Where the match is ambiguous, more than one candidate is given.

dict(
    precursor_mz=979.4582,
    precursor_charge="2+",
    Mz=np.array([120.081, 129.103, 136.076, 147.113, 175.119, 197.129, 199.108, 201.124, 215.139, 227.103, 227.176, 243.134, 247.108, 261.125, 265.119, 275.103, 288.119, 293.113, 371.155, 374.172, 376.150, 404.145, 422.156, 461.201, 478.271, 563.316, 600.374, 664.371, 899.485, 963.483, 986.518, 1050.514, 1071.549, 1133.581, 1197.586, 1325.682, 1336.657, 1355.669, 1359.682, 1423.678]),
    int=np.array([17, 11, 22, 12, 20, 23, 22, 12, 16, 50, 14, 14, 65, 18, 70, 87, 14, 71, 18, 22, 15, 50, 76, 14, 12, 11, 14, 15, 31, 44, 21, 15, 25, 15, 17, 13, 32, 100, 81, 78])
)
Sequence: EYEIPEFSPSDSVAM[Oxidation]LK
Confidence: near certain
Formula: C87H132N18O31S
Precursor error: -0.4 ppm
Explained intensity: 72%
Precursor neutral mass: 1956.902 Da
Residues the ladder does not order: E1-Y2, P5-E6, P9-D11, S12-V13, A14-L16
Annotation:
* 147.113 = y1
* 478.271 = y4
* 664.371 = y6
* 963.483 = y9
* 1050.514 = y10
* 1197.586 = y11
* 1423.678 = y13
* 293.113 = b2
* 422.156 = b3
* 129.103 = y1-H2O
* 600.374 = y6-CH4SO
* 899.485 = y9-CH4SO
* 986.518 = y10-CH4SO
* 1133.581 = y11-CH4SO
* 1359.682 = y13-CH4SO
* 275.103 = b2-H2O
* 404.145 = b3-H2O
* 265.119 = a2
* 199.108 = internal PE-CO
* 215.139 = internal EI-CO
* 227.103 = internal PE
* 243.134 = internal EI
* 261.125 = internal M[Oxidation]L
* 374.172 = internal PEF
* 461.201 = internal PEFS
* 120.081 = imm. F
* 136.076 = imm. Y

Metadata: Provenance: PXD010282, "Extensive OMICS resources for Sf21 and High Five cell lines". Organisms in this study: Spodoptera frugiperda and Trichoplusia ni. The sample: strain: Sf21; material: cells; extract: tryptic peptides, high pH reversed-phase prefractionated; method: MaxQuant Andromeda peak list, HCD FTMS. Digestion enzyme: trypsin. Processing: isotope clusters collapsed and converted to charge 1; other peaks left as measured.